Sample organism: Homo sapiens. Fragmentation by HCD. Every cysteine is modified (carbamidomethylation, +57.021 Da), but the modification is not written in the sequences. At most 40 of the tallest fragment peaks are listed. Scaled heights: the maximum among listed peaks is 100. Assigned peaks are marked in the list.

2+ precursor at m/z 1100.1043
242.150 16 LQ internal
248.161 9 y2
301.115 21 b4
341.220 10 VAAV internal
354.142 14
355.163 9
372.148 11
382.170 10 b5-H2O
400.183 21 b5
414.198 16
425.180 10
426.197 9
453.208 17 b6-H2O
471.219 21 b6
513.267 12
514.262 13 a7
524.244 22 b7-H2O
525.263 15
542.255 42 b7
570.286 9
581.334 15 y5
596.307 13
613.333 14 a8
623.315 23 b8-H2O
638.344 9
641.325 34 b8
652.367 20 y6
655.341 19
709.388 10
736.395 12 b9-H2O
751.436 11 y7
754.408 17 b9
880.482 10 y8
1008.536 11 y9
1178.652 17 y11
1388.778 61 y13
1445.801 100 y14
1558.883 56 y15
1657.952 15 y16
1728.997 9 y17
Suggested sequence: GAGDVAAVLGPLGLQEVASFVTK 0.99
Theoretical neutral mass: 2198.1947 Da | Matched intensity: 80% | Bonds covered: 14 of 22 | Organism: Homo sapiens | Measured neutral mass: 2198.194 Da | Order not shown by the fragments: G1-D4, P11-L12, G13-L14, S19-V21, T22-K23